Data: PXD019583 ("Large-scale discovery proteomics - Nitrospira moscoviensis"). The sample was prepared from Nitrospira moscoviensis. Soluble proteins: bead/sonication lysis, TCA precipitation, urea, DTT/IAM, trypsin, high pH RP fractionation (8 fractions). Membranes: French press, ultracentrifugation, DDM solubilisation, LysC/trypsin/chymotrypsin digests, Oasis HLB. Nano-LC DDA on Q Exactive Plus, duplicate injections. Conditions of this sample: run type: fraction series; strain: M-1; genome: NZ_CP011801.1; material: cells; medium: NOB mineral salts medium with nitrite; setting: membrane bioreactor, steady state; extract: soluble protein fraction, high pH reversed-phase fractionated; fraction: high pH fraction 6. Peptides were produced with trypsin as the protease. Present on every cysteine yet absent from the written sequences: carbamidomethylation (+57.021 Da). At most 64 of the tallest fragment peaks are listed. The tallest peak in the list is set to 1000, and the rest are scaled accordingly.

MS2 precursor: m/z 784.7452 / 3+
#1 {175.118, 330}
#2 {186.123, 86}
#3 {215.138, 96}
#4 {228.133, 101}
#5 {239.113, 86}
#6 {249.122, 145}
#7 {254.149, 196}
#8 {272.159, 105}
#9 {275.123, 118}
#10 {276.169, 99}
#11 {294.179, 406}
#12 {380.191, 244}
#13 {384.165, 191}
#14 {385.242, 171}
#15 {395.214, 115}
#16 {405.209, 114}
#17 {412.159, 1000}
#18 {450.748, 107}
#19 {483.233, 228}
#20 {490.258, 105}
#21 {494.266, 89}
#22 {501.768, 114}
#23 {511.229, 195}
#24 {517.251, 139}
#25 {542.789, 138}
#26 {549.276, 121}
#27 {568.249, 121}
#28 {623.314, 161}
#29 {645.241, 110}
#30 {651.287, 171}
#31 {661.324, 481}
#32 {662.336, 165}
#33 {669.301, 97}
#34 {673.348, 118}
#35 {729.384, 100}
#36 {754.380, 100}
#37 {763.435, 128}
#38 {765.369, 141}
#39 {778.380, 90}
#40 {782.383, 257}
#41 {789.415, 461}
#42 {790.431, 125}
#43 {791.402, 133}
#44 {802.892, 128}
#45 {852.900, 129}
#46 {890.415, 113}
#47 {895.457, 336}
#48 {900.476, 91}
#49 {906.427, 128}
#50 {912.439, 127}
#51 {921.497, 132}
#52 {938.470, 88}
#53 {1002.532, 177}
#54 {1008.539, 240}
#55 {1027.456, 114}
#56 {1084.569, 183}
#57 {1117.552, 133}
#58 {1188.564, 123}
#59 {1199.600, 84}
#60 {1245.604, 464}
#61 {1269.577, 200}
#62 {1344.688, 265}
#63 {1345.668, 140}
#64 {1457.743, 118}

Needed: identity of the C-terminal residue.
Arginine, written R.

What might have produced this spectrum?
  (pyro)-QYHVGTLILVGADNVKGNEVSR [near certain]

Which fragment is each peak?
ion	m/z
y1	175.118
KG internal	186.123
TL internal	215.138
VGA internal	228.133
GTL-18 internal	254.149
GTL internal	272.159
a3	384.165
GTLI internal	385.242
y7^2	395.214
b3	412.159
a4	483.233
y4	490.258
y9^2	501.768
b4	511.229
b5	568.249
y12^2	623.314
b6-18	651.287
y6	661.324
b6	669.301
y14^2	729.384
a7	754.380
b7-17	765.369
b7	782.383
y7	789.415
b8	895.457
y18^2	921.497
y9	1002.532
b9	1008.539
y10	1117.552
y12	1245.604
y13	1344.688
y14	1457.743
Likely also present: IEHHTFFLEDPSHNLLEFK, charge 3, m/z 785.05; its peaks: y2 294.179, b3 380.191, b4 517.251, y6 763.435, y9 1084.569, y10 1199.600, b10 1269.577